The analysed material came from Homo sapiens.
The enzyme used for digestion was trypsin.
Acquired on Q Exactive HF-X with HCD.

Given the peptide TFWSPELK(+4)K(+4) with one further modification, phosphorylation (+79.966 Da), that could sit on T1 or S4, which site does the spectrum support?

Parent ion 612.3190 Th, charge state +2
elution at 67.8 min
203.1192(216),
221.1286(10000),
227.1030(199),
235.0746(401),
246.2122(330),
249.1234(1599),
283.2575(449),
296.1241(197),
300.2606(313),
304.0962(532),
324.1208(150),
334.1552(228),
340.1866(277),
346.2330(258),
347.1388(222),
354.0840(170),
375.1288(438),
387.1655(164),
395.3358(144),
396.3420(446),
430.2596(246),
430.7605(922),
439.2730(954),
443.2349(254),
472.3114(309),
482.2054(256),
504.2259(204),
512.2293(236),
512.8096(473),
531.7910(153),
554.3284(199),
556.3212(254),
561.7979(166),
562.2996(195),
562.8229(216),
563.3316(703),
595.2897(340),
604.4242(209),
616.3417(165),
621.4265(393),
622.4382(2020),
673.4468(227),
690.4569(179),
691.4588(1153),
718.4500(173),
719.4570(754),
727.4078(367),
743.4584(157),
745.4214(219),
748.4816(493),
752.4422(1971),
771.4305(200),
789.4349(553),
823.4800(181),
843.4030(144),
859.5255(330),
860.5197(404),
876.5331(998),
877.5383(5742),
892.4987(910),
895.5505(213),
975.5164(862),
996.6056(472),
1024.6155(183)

The modified site is S4, giving TFWS(ph)PELK(+4)K(+4). For b2 at 249.1234, y8^2 at 561.7979 and y6 at 789.4349, S4 gives a match and placement on T1 gives none.

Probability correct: 99%
Assigned peaks: [(221.1286, "a2"), (227.1030, "int. PE"), (246.2122, "int. LK(+4)"), (249.1234, "b2"), (283.2575, "y2"), (334.1552, "int. FW"), (340.1866, "int. PEL"), (346.2330, "y6-H3PO4^2"), (354.0840, "int. WS(ph)"), (396.3420, "y3"), (439.2730, "y7-H3PO4^2"), (504.2259, "b4-H3PO4"), (512.8096, "y8-H3PO4^2"), (561.7979, "y8^2"), (562.2996, "y8^2 iso1"), (563.3316, "parent-H3PO4^2"), (604.4242, "y5-H2O"), (622.4382, "y5"), (691.4588, "y6-H3PO4"), (771.4305, "y6-H2O"), (789.4349, "y6"), (843.4030, "b7-H3PO4"), (877.5383, "y7-H3PO4"), (975.5164, "y7"), (1024.6155, "y8-H3PO4")]